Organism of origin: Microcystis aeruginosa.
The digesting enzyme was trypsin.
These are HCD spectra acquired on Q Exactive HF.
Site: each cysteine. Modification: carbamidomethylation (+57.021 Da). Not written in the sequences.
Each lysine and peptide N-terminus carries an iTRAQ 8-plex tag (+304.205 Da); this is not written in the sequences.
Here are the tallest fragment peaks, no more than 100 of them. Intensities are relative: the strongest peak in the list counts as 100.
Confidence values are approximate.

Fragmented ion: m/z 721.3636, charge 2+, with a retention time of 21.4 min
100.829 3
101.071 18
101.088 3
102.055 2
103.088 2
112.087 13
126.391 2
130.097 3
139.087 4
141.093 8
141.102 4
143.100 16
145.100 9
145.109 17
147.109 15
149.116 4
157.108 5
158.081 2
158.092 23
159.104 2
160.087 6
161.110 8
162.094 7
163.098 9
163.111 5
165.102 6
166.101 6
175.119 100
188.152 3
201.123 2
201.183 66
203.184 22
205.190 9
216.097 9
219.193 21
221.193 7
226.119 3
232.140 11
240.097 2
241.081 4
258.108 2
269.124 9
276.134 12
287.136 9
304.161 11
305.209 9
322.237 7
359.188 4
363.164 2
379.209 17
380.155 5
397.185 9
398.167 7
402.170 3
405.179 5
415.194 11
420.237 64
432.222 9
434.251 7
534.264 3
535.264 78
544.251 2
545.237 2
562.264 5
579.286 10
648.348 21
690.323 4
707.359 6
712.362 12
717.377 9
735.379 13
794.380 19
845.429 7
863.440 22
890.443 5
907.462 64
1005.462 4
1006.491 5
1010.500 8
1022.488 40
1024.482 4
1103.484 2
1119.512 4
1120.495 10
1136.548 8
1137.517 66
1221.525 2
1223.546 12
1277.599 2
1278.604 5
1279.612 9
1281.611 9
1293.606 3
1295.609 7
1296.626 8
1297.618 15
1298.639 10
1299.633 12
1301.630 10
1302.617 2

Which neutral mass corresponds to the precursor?
First m/z − 1.00728, then × 2: 1440.713 Da.

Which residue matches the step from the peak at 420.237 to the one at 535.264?
They sit 115.027 apart, and that matches aspartate (D) (residue mass 115.027).

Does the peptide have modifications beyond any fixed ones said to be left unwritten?
Negative.

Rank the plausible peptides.
DDLSQFQER (0.99)

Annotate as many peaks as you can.
175.119 y1
304.161 y2
432.222 y3
579.286 y4
794.380 y6
907.462 y7
1022.488 y8
420.237 b1
535.264 b2
648.348 b3
735.379 b4
863.440 b5
1010.500 b6
157.108 y1-H2O
158.092 y1-NH3
287.136 y2-NH3
415.194 y3-NH3
562.264 y4-NH3
690.323 y5-NH3
890.443 y7-NH3
1005.462 y8-NH3
717.377 b4-H2O
845.429 b5-H2O
712.362 p-H2O(2+)
201.123 internal LS
216.097 internal SQ
240.097 internal QE-H2O
258.108 internal QE
276.134 internal QF
363.164 internal SQF
405.179 internal FQE
101.071 imm Q
102.055 imm E
112.087 imm R-NH3